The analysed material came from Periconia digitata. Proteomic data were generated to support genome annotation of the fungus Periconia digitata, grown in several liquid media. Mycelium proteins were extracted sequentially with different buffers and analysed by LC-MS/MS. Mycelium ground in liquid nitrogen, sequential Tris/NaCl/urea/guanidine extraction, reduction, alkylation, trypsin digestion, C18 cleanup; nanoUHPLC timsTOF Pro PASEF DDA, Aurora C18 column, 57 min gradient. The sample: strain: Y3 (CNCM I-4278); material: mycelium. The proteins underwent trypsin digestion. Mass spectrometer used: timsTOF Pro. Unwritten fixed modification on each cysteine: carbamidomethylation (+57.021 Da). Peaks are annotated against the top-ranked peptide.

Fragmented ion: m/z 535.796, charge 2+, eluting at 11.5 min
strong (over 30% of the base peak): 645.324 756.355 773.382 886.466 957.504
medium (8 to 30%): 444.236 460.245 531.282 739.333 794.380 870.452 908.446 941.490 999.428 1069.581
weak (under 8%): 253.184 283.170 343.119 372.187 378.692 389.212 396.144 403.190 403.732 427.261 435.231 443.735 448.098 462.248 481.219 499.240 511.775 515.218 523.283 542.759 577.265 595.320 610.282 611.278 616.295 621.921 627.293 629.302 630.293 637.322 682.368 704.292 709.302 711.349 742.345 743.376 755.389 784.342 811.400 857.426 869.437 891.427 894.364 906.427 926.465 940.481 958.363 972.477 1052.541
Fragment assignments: y3-NH3 = 372.187, y3 = 389.212, y8 2+ = 443.735, y4 = 460.245, b5-NH3 = 523.283, y5 = 531.282, y6 = 645.324, y7-NH3 = 756.355, y7 = 773.382, y8-NH3 = 869.437, y8 = 886.466, y9-NH3 = 940.481, y9 = 957.504
Peptide call: LALQNAANQK, 99%
Modifications: none
Elemental formula: C45H79N15O15
Share of listed intensity explained: 60%
Bonds covered: 7 of 9
Protein's organism: Periconia digitata
Measured neutral mass: 1069.577 Da
Order not fixed by the main ion series: N8-K10